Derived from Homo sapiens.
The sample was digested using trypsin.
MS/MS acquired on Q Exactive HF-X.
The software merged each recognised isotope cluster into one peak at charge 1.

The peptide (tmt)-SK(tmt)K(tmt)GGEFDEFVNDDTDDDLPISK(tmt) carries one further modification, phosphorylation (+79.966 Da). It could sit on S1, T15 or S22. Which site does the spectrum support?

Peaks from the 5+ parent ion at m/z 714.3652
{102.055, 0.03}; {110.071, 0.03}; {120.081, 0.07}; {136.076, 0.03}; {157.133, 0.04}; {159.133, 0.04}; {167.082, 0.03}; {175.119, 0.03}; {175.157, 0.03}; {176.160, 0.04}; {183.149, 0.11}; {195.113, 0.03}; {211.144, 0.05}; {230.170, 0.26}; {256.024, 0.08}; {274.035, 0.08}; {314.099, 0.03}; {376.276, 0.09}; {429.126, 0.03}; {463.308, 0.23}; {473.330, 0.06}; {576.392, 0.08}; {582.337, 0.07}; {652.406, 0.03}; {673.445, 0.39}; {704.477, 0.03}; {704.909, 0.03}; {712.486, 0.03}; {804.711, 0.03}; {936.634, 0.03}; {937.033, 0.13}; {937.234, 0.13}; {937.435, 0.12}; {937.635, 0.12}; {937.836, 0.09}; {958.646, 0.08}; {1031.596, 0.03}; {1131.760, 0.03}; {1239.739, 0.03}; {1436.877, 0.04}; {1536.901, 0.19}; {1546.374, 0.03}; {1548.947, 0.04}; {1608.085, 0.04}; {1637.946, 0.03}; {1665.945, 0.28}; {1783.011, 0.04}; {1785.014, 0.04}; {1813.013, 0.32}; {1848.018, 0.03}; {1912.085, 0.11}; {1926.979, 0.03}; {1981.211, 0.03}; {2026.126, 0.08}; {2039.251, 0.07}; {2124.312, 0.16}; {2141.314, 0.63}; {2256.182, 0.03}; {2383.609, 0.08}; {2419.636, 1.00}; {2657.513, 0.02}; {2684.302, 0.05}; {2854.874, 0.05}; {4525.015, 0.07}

The site is T15: (tmt)-SK(tmt)K(tmt)GGEFDEFVNDDT(ph)DDDLPISK(tmt). Modification at T15 explains y2 at 463.308, y3 at 576.392 and y4 at 673.445; modification at S22 does not. Evidence: b8 at 1536.901, b9 at 1665.945 and b10 at 1813.013. Fits T15. Does not fit S1.

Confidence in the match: 99%
Annotation: imm(E) (102.055), imm(F) (120.081), intact tag (230.170), y1 (376.276), y2 (463.308), y3 (576.392), y4 (673.445), b8 (1536.901), a9 (1637.946), b9 (1665.945), a10 (1785.014), b10 (1813.013), b11 (1912.085), b12 (2026.126), b14 (2256.182), b18-H3PO4 (2684.302)